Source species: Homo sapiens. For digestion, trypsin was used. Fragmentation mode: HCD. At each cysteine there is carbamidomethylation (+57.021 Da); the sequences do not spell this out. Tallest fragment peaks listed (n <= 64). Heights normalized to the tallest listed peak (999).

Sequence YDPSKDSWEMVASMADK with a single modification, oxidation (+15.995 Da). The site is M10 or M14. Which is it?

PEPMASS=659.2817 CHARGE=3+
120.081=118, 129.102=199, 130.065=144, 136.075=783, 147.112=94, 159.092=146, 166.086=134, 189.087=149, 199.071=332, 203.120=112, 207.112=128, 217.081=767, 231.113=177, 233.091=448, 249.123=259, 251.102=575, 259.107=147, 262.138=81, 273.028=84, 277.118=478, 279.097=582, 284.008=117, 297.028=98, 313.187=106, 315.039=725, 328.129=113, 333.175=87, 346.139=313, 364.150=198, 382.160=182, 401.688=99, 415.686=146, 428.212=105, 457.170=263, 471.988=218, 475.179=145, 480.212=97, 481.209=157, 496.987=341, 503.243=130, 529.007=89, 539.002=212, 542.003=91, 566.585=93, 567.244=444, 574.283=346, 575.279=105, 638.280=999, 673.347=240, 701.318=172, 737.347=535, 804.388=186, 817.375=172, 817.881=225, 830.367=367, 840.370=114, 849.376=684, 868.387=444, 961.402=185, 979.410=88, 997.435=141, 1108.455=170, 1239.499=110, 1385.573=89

Placement on M14 fits y5+ at 567.244, y6+ at 638.280 and y7+ at 737.347; placement on M10 does not. Assigned site M14: YDPSKDSWEMVASM[Oxidation]ADK.

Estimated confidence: 0.99
Assignments: {"129.102": "y1-H2O+", "136.075": "immonium Y", "147.112": "y1+", "159.092": "immonium W", "251.102": "a2+", "262.138": "y2+", "279.097": "b2+", "313.187": "internal PSK", "333.175": "y3+", "428.212": "internal DPSK", "480.212": "y4+", "481.209": "b8-H2O++", "503.243": "y5-CH4SO+", "566.585": "y15+++", "567.244": "y5+", "574.283": "y6-CH4SO+", "638.280": "y6+", "673.347": "y7-CH4SO+", "701.318": "internal PSKDSW", "737.347": "y7+", "804.388": "y8-CH4SO+", "817.375": "y15-CH4SO++", "817.881": "y15-CH4SO++ isotope", "840.370": "y15-H2O++", "849.376": "y15++", "868.387": "y8+", "961.402": "b8-H2O+", "979.410": "b8+", "997.435": "y9+", "1108.455": "b9+", "1239.499": "b10+", "1385.573": "y12+"}